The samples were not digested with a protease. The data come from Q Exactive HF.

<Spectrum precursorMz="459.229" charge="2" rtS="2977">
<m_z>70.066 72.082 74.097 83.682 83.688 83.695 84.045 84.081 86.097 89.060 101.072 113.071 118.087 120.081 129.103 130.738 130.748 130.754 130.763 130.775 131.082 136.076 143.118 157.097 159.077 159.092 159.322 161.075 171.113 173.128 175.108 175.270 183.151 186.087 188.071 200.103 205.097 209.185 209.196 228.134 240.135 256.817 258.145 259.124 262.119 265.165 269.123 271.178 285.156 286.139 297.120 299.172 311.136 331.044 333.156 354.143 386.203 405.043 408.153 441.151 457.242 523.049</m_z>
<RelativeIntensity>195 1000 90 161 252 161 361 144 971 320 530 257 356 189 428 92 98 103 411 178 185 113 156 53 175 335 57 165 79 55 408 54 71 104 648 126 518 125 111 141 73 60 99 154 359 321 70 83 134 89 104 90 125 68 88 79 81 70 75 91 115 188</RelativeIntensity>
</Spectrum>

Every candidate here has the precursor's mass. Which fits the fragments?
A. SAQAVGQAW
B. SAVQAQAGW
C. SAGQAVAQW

SAVQAQAGW, option B.

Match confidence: near certain
Ion assignments:
205.097: y1
262.119: y2
333.156: y3
159.077: b2
258.145: b3
386.203: b4
457.242: b5
240.135: b3-H2O
131.082: a2
299.172: internal AVQ
72.082: imm. V
84.045: imm. Q-NH3
101.072: imm. Q
159.092: imm. W